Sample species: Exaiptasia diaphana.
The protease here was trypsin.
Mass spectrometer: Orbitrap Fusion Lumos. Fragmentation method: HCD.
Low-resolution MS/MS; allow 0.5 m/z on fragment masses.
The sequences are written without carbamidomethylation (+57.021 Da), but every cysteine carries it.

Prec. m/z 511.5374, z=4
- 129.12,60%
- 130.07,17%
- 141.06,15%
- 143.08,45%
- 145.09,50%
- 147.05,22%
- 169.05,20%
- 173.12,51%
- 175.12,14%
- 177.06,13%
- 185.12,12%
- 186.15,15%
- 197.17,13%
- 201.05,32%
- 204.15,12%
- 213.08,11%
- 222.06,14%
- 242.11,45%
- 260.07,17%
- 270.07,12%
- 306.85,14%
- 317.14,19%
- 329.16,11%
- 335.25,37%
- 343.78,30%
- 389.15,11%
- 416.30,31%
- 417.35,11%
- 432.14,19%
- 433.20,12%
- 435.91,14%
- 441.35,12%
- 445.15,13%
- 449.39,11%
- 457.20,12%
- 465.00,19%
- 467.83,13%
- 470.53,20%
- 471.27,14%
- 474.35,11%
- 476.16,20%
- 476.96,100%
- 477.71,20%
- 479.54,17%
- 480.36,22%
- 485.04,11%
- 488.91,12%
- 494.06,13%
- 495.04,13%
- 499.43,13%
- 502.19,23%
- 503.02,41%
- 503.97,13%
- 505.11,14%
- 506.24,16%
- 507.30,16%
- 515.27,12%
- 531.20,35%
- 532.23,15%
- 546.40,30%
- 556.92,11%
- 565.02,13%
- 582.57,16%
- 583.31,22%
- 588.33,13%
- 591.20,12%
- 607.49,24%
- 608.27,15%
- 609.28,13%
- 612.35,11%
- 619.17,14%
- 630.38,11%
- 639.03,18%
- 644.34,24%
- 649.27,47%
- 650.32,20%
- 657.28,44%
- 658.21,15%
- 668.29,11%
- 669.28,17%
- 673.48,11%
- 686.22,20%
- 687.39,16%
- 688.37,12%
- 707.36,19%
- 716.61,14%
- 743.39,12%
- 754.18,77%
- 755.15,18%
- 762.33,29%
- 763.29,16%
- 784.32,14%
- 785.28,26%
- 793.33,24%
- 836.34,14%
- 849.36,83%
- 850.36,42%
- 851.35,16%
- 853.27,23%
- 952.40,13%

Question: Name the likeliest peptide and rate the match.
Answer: KPVEEKPAPDPADGPVIKR - 99%

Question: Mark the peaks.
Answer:
ion	m/z
y1	175.12
y6^2	335.25
y3	416.30
y3 isotope	417.35
y9^2	476.96
b9^2	488.91
y4	515.27
b10^2	546.40
b5	583.31
y5	612.35
b12^2	630.38
y6	669.28
b14^2	716.61
y7	784.32

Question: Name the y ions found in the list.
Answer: y1, y3, y4, y5, y6, y7 and y9.

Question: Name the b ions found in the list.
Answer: b5, b9, b10, b12 and b14.